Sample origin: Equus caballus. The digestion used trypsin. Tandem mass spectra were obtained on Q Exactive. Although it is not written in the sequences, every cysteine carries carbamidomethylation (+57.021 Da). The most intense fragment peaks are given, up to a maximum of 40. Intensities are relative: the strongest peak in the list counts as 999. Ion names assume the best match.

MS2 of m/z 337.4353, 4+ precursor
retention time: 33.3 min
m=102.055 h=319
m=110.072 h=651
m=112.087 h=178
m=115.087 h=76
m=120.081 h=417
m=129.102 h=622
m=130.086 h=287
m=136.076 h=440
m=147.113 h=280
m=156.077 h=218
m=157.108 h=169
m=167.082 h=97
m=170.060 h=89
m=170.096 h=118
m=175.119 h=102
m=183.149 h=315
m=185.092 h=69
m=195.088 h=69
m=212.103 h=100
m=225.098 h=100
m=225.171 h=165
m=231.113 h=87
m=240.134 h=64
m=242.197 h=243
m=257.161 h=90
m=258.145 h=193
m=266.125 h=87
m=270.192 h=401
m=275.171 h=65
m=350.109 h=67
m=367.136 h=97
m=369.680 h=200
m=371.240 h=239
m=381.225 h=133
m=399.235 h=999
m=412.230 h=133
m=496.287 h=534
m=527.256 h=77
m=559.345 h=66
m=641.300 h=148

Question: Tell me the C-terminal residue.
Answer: K, lysine.

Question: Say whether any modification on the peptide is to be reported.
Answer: No, none.

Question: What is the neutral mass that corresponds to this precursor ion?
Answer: It is 1345.712 Da, since (m/z − 1.00728) × 4 gives that value.

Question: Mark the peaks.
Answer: 147.11 (y1); 275.17 (y2); 412.23 (y3); 641.30 (y5); 369.68 (y6²⁺); 270.19 (b2); 399.24 (b3); 496.29 (b4); 129.10 (y1-H2O); 130.09 (y1-NH3); 257.16 (y2-H2O); 258.15 (y2-NH3); 381.23 (b3-H2O); 240.13 (b4-NH3²⁺); 242.20 (a2); 371.24 (a3); 266.13 (internal HQ); 367.14 (internal DNH); 102.06 (imm. E); 110.07 (imm. H); 112.09 (imm. R-NH3)

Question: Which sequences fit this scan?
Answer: RIEPIPDNHQK
Estimated confidence: 99%